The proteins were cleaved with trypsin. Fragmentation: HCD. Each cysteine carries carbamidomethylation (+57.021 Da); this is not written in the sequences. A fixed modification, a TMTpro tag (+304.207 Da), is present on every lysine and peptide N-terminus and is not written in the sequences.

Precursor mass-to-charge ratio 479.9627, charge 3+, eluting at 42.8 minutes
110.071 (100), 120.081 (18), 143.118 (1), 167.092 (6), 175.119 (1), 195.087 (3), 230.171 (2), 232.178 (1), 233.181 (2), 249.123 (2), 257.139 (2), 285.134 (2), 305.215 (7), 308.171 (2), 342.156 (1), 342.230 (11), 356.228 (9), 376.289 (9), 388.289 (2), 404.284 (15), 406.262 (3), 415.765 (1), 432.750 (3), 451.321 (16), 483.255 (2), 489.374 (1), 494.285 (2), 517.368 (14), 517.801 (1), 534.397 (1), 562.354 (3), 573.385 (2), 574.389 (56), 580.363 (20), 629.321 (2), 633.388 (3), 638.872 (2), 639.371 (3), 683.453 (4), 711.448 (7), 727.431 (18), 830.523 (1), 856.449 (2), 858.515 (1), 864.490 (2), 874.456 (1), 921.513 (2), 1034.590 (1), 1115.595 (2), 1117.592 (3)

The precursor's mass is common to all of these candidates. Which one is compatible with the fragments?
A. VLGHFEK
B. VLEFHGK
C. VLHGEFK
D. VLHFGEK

Answer: A

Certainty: near certain
Peak assignments: y1 = 451.321 | y2 = 580.363 | y3 = 727.431 | y4 = 864.490 | y4^2+ = 432.750 | y5 = 921.513 | y6 = 1034.590 | y6^2+ = 517.801 | b1 = 404.284 | b2 = 517.368 | b3 = 574.389 | b4 = 711.448 | b4^2+ = 356.228 | b5 = 858.515 | b6^2+ = 494.285 | y2-H2O = 562.354 | a1 = 376.289 | a2 = 489.374 | a4 = 683.453 | a5 = 830.523 | internal GH-CO = 167.092 | internal GH = 195.087 | internal HF-CO = 257.139 | internal HF = 285.134 | internal LGH = 308.171 | internal GHF = 342.156 | immonium H = 110.071 | immonium F = 120.081 | cleaved tag = 305.215